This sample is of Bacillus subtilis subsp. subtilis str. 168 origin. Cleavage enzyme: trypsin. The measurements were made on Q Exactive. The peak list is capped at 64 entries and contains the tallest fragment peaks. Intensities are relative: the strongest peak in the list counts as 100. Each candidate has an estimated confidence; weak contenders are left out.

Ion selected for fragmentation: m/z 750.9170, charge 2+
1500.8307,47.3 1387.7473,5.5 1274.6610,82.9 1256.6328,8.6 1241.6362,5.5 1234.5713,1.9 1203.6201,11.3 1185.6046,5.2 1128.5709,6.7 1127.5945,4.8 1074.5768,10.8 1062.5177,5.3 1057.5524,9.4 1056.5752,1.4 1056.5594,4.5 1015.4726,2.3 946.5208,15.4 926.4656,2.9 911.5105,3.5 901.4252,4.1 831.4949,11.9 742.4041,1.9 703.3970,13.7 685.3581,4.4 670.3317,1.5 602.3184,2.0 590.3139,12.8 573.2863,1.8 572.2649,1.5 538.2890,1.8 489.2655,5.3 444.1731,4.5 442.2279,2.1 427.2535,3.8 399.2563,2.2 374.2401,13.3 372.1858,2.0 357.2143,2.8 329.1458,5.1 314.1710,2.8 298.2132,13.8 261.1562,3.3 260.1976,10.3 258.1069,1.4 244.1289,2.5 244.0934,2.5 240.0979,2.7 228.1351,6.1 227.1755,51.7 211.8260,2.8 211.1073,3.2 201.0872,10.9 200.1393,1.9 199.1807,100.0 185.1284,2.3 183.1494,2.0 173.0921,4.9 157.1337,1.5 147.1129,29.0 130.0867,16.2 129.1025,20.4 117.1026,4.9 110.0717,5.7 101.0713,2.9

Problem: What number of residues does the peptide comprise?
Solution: Peptide length = 13 residues.

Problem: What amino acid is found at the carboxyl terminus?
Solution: Lysine, K.

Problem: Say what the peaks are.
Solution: 147.11 (y1) | 260.20 (y2) | 374.24 (y3) | 489.27 (y4) | 590.31 (y5) | 703.40 (y6) | 831.49 (y7) | 946.52 (y8) | 1074.58 (y9) | 1203.62 (y10) | 602.32 (y10 2+) | 1274.66 (y11) | 1387.75 (y12) | 227.18 (b2) | 298.21 (b3) | 427.25 (b4) | 911.51 (b8) | 1127.59 (b10) | 1241.64 (b11) | 129.10 (y1-H2O) | 130.09 (y1-NH3) | 357.21 (y3-NH3) | 573.29 (y5-NH3) | 1056.58 (y9-H2O) | 1057.55 (y9-NH3) | 1185.60 (y10-H2O) | 538.29 (b5-NH3) | 199.18 (a2) | 742.40 (parent-NH3 2+) | 1500.83 (parent) | 157.13 (int. IA-CO) | 173.09 (int. AE-CO) | 185.13 (int. IA) | 200.14 (int. NL-CO) | 201.09 (int. AE) | 228.14 (int. NL) | 240.10 (int. EQ-H2O) | 244.09 (int. QD) | 244.13 (int. DK) | 258.11 (int. EQ) | 314.17 (int. IAE) | 329.15 (int. AEQ) | 372.19 (int. QDK) | 442.23 (int. IAEQ) | 444.17 (int. AEQD) | 101.07 (Imm-Q)

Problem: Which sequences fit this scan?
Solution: LIAEQDKLTDNLK
Probability: 99%

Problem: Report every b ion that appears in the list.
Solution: b2, b3, b4, b8, b10 and b11.

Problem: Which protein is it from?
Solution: Uncharacterized protein YdcI (ydcI, O31489), residues 77 to 89.

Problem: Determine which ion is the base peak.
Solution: The peak at m/z 199.1807 is assigned to a2, which represents the first 2 residues (LI), charge 1+, minus CO.

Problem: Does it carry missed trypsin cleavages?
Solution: 1, on the C-terminal side of K7.